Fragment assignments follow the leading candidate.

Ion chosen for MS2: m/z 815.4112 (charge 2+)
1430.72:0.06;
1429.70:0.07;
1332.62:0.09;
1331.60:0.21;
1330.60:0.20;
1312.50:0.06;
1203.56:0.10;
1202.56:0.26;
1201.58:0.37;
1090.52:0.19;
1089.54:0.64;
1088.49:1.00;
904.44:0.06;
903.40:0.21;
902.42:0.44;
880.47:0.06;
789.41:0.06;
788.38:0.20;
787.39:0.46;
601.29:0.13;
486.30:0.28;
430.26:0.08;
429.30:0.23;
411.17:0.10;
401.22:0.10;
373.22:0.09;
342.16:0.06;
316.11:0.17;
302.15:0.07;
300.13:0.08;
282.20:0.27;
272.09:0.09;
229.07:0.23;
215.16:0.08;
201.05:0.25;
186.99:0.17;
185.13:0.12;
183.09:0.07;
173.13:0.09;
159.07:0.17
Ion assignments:
185.13 y1
373.22 y3
486.30 y4
601.29 y5
787.39 y6
902.42 y7
1088.49 y8
1201.58 y9
1330.60 y10
1429.70 y11
201.05 b2
300.13 b3
429.30 b4
1312.50 y10-H2O
183.09 b2-H2O
282.20 b3-H2O
411.17 b4-H2O
173.13 a2
401.22 a4
272.09 y2 or a3
159.07 W immonium
430.26 b4 13C
788.38 y6 13C
903.40 y7 13C
1089.54 y8 13C
1202.56 y9 13C
1331.60 y10 13C
1430.72 y11 13C
Sequence: LSVEIWDWDLTSR(+10.01), very strong
Formula: C68[13C]6H110N14[15N]4O23
Theoretical neutral mass: 1628.8074 Da
From protein: Protein kinase C beta type (PRKCB, P05771)
Protein's organism: Homo sapiens
Neutral mass: 1628.808 Da
Residues whose order the peaks leave open: L1-S2, T11-S12

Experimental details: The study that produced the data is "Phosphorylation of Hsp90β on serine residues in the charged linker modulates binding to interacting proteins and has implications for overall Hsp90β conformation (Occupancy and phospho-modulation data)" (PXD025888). The analysed material came from Homo sapiens. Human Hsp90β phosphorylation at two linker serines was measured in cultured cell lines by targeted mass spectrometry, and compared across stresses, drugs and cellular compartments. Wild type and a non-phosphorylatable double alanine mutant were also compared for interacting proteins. Spectra were acquired on Orbitrap Fusion. Fragment tolerance: 0.5 m/z.